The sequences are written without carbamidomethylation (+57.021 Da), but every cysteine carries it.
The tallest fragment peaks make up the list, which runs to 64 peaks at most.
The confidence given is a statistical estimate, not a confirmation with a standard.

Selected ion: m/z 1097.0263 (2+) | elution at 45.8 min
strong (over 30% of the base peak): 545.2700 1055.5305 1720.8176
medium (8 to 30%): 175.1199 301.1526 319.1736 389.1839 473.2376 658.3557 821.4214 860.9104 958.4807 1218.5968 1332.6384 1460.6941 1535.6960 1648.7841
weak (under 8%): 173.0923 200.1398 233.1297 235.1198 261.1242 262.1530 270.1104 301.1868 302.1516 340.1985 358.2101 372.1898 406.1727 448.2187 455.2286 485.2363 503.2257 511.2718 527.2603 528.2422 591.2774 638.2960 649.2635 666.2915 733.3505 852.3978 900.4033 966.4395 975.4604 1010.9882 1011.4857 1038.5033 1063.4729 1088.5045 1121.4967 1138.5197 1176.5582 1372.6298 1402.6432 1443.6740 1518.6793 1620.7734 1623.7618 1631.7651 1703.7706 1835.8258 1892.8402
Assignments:
y(1) +R: 175.1199
y(2) +S: 262.1530
y(3) +G: 319.1736
y(4) +E: 448.2187
y(5) +P: 545.2700
y(6) +I: 658.3557
y(7) +Y: 821.4214
y(8) +H: 958.4807
y(9) +P: 1055.5305
y(10) +Y: 1218.5968
y(11) +N: 1332.6384
y(12) +Q: 1460.6941
y(13) +Y: 1623.7618
y(14) +P: 1720.8176
y(14)++: 860.9104
y(15) +D: 1835.8258
y(17)++ +KG: 1010.9882
b(2) +TA: 173.0923
b(3) +K: 301.1868
b(4) +G: 358.2101
b(5) +D: 473.2376
b(7) +PY: 733.3505
b(9) +QN: 975.4604
b(10) +Y: 1138.5197
b(12) +PH: 1372.6298
b(13) +Y: 1535.6960
b(14) +I: 1648.7841
y(3)-NH3: 302.1516
y(5)-H2O: 527.2603
y(5)-NH3: 528.2422
y(9)-NH3: 1038.5033
y(12)-NH3: 1443.6740
y(14)-NH3: 1703.7706
y(14)-NH3++: 852.3978
b(4)-H2O: 340.1985
b(5)-H2O: 455.2286
b(10)-NH3: 1121.4967
b(13)-NH3: 1518.6793
b(14)-NH3: 1631.7651
prec-NH3++: 1088.5045
AK internal: 200.1398
PY-CO internal: 233.1297
PH internal: 235.1198
PY internal: 261.1242
GDP internal: 270.1104
KGD internal: 301.1526
AKGD internal: 372.1898
PYQ internal: 389.1839
YQN internal: 406.1727
PYQN internal: 503.2257
PHYI internal: 511.2718
PYQNY internal: 666.2915
y(17)++ isotope: 1011.4857
Match: TAKGDPYQNYPHYIPEGSR
Confidence: 0.99
Chemical formula: C98H141N27O31
Calculated mass: 2192.0287 Da
Error: +4.3 ppm
Explained intensity: 93%
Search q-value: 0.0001
Protein: Hydrazine synthase subunit alpha (kuste2861, Q1Q0T2)
Position in protein: 67-85
Organism: Kuenenia stuttgartiensis

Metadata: The study's record names Candidatus Kuenenia stuttgartensis and Candidatus Brocadia sapporoensis. Bead-beating lysis, TCA precipitation, reduction/alkylation, trypsin digestion, HLB desalting, optional ZIC glycopeptide enrichment or in-gel digestion; nanoLC C18 on Q Exactive Plus, DDA top10 (MS2 17K or 140K resolution). Recorded for this sample: material: enrichment culture biomass. Proteins were cut into peptides with trypsin. Fragmentation = HCD.